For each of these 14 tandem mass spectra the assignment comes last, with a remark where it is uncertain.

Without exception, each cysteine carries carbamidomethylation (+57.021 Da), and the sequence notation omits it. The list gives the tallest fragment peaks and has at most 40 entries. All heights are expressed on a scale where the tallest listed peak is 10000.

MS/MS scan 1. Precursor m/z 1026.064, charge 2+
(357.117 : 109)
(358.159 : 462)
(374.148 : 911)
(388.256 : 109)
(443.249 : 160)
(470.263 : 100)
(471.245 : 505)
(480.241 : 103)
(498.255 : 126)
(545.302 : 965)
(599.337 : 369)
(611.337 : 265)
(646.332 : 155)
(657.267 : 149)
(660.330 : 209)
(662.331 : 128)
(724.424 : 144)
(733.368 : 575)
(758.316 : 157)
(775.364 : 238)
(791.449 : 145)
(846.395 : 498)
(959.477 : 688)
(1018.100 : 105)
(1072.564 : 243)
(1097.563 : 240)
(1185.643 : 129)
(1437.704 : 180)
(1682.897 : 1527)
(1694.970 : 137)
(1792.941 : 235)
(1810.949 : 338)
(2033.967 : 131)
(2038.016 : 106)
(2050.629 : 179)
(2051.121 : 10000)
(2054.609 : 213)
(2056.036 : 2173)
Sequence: VEELKPTPEGDLEILLQK
Confidence: 80%
Annotated peaks: b3 (358.159); y3 (388.256); a4 (443.249); b4 (471.245); b5 (599.337); b13 (1437.704); precursor (2051.121)

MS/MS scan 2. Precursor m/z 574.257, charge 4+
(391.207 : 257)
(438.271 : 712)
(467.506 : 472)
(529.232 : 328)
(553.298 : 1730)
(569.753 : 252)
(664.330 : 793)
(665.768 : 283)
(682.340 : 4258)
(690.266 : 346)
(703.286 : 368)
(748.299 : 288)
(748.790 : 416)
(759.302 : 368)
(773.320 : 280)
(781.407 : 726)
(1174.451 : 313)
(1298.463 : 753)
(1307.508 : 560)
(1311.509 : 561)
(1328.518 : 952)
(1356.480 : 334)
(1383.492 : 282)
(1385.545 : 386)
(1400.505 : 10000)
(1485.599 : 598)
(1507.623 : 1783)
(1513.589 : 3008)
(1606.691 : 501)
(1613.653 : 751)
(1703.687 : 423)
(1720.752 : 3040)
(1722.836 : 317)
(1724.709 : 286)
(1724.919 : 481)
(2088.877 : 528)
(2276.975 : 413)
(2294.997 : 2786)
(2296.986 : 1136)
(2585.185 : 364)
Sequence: TSQNSELNNMQDLVEDYKK with a potassium ion in place of a proton (+37.956 Da) (unlocalised)
Confidence: 40%
Annotated peaks: y6++ (391.207); y3 (438.271); y4 (553.298); precursor-H2O++++ (569.753); y5-H2O (664.330); y5 (682.340); y6 (781.407); b12-NH3 (1383.492); b12 (1400.505); a13 (1485.599); b13 (1513.589); b15-NH3 (1724.709); y17-NH3 (2088.877)

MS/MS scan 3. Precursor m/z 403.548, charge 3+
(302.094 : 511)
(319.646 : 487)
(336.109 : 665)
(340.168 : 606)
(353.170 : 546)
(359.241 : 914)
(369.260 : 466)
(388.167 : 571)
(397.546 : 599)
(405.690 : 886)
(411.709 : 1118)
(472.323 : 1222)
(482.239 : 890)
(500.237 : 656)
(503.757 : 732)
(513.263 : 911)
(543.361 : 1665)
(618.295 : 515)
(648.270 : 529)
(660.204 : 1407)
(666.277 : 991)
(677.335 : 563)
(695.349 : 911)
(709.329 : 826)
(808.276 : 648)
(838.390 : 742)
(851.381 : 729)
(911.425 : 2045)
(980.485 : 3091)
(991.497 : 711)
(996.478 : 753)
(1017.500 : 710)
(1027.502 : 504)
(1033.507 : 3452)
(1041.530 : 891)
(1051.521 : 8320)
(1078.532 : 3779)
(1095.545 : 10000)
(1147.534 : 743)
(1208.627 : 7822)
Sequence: IALTDNALIAR and a calcium ion in place of two protons (+37.947 Da), position not fixed by the fragments
Confidence: 90%
Protein's organism: Homo sapiens
Annotated peaks: y3 (359.241); precursor-H2O+++ (397.546); y7++ (405.690); y4 (472.323); y9-H2O++ (503.757); y5 (543.361); b6-H2O (648.270); b6 (666.277); y8 (911.425); b10-NH3 (1017.500); y10 (1095.545); precursor (1208.627)

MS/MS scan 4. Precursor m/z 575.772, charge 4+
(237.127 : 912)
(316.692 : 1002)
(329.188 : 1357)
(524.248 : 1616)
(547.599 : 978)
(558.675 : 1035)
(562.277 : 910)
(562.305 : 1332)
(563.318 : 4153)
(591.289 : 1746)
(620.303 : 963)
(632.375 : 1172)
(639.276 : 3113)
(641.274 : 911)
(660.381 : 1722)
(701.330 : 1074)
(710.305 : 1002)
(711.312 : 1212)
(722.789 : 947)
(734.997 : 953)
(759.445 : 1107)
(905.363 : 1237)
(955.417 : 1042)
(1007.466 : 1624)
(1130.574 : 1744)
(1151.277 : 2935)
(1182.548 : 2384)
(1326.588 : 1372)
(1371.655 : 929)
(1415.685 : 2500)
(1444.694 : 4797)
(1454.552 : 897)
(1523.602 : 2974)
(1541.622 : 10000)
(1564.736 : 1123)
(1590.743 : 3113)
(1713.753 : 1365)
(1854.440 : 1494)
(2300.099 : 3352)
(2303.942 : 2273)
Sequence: VTYKAPVPTGEVYFADSFDR with a potassium ion in place of a proton (+37.956 Da) (unlocalised)
Confidence: 40%
Annotated peaks: y4 (524.248); b5 (563.318); b11++ (591.289); a6 (632.375); y5 (639.276); b6 (660.381); y6 (710.305); y12++ (722.789); b7 (759.445); y13-H2O (1523.602); y13 (1541.622); b14 (1590.743)

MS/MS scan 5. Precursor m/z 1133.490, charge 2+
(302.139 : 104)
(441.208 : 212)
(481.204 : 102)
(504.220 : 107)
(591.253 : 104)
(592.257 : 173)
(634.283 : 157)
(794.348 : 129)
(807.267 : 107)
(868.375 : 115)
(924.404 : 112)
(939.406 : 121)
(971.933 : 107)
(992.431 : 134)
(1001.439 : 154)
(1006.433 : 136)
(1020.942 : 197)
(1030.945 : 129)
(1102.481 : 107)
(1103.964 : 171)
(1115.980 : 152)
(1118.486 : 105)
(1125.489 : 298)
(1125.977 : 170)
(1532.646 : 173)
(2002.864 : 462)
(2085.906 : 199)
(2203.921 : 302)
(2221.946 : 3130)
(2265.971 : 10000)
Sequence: YTPSGQAGAAASESLFVSNHAY + a calcium ion in place of two protons (+37.947 Da) (site open)
Confidence: 40%
Annotated peaks: y4 (504.220); y5 (591.253); b6 (634.283); y20-H2O++ (992.431); y20++ (1001.439); y21-NH3 (2085.906); precursor (2265.971)

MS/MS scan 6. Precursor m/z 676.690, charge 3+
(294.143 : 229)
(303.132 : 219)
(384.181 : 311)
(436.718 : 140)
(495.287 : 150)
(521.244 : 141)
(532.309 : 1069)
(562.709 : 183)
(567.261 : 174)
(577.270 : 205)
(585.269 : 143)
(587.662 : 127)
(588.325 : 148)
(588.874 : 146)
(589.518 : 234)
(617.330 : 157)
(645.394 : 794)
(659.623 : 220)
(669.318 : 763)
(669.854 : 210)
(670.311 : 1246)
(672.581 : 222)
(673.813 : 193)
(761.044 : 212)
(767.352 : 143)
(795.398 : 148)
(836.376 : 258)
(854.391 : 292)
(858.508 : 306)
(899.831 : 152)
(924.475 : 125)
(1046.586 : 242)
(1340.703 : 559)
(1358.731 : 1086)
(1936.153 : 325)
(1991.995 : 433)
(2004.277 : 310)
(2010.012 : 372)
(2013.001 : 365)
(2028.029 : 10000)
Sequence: none found

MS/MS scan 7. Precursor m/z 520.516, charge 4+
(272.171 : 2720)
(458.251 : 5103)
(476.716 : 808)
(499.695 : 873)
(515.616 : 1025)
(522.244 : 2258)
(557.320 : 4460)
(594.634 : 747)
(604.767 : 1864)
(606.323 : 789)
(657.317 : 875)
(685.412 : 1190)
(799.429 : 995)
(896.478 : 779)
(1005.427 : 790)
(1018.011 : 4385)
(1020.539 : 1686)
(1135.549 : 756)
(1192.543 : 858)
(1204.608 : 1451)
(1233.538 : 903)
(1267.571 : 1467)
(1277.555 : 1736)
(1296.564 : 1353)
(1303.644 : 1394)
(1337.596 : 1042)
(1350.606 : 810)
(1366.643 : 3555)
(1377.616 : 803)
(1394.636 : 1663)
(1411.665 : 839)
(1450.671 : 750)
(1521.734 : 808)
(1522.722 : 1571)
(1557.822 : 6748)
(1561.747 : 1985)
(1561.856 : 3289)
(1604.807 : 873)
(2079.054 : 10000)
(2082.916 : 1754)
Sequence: GYKHTLNQIDSVKVWPR plus a calcium ion in place of two protons (+37.947 Da), site not determined
Confidence: 40%
Annotated peaks: y2 (272.171); y3 (458.251); y4 (557.320); b10++ (604.767); y5 (685.412); b11-H2O (1277.555); a12 (1366.643); b12-NH3 (1377.616); b12 (1394.636); b13 (1522.722); precursor (2079.054)

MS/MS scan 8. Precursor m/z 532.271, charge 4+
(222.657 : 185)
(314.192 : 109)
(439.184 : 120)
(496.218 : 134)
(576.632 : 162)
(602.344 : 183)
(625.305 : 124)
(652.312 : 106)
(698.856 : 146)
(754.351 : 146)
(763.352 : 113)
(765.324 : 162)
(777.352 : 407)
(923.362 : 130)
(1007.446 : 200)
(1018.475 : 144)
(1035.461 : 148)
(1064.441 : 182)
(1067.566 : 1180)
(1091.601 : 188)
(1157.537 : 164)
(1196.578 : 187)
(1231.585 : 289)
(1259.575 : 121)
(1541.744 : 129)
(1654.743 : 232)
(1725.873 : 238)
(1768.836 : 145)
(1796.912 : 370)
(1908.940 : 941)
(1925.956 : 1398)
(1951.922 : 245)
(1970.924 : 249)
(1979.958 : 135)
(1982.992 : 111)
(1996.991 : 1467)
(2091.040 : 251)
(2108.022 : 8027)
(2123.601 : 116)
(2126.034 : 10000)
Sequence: none found

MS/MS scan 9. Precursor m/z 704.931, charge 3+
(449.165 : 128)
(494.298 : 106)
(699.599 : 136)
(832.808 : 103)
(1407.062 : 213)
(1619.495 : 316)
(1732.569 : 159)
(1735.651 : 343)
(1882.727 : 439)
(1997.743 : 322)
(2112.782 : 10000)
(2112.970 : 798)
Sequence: DDFAYCLNCFCDLYAK with a calcium ion in place of two protons (+37.947 Da) (unlocalised)
Confidence: 40%
Annotated peaks: b4 (449.165); y4 (494.298); y12++ (832.808); b12 (1619.495); b13 (1732.569); y13 (1735.651); y14 (1882.727); y15 (1997.743); precursor (2112.782)

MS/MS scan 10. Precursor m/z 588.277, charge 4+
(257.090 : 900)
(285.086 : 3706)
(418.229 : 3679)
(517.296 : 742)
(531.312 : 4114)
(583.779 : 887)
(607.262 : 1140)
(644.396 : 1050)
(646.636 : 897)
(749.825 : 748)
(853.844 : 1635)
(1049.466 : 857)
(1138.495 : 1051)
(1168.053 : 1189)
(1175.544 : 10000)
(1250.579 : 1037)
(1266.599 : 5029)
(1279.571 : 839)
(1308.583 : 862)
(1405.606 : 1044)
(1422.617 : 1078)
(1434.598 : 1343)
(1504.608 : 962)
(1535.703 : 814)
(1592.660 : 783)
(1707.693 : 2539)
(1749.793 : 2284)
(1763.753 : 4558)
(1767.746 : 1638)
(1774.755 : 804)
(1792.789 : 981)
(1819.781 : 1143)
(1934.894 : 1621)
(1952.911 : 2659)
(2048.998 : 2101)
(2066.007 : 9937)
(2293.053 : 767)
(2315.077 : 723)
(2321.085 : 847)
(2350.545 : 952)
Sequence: WFHERGQEFLRPCGSTEVD
Confidence: 35%
Annotated peaks: precursor-H2O++++ (583.779); y6 (607.262); precursor++ (1175.544)

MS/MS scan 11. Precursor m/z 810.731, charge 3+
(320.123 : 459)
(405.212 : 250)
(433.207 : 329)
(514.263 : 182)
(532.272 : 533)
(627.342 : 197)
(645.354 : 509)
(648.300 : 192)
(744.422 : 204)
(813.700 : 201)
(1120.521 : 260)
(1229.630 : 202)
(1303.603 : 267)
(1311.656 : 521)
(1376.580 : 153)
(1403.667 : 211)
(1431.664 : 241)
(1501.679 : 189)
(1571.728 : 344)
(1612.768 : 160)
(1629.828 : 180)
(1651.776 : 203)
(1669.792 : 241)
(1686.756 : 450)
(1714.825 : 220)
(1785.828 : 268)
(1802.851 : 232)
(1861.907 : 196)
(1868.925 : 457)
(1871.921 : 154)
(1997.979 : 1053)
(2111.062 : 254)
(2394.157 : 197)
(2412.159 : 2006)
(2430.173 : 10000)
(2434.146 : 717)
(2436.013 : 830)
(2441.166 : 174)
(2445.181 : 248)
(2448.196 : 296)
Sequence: unidentified

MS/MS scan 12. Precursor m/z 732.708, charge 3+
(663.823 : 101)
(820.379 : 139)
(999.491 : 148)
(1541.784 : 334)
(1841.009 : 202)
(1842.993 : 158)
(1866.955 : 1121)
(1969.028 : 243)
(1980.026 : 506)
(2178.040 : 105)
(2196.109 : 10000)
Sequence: unassigned

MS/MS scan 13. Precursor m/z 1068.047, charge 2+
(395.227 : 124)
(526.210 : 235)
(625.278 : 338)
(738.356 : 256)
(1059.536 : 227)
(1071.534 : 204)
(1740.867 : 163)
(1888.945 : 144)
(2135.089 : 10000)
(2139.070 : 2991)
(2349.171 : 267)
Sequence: CDIHVLKQDGQFSVLFTK
Confidence: 60%
Annotated peaks: y3 (395.227); b4 (526.210); b5 (625.278); b6 (738.356); precursor-NH3++ (1059.536); b15 (1740.867); precursor (2135.089)

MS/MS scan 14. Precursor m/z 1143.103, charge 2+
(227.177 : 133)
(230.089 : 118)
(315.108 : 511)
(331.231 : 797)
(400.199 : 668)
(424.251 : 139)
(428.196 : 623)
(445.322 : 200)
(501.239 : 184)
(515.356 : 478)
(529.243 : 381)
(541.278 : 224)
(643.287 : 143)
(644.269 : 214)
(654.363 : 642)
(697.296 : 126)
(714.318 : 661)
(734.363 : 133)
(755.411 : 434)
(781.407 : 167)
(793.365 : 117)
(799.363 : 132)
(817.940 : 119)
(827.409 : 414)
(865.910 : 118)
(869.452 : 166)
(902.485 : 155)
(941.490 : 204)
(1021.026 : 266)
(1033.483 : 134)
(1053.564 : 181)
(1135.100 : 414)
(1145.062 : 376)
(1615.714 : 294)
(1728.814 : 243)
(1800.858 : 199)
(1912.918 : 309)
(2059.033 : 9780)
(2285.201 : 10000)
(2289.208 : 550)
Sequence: IIPCGITNALSEEDKEALIAK
Confidence: 90%
Cleavages seen: 8 of 20; Protein's organism: Homo sapiens
Annotated peaks: b2 (227.177); y3 (331.231); int(IPCG) (428.196); y5 (515.356); int(PCGIT) (529.243); b5 (541.278); int(PCGITN) (643.287); b6 (654.363); b7 (755.411); b8 (869.452); y19-H2O++ (1021.026); b10 (1053.564); y19 (2059.033); precursor (2285.201)

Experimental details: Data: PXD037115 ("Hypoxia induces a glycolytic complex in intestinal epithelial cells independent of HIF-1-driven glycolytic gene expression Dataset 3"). The sample material stems from Homo sapiens. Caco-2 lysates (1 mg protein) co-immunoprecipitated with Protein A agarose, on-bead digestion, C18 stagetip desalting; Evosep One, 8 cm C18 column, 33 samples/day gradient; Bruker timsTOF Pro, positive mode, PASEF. Digest: trypsin. Multiply charged fragments may be listed at their singly charged m/z, since the data were charge-deconvoluted.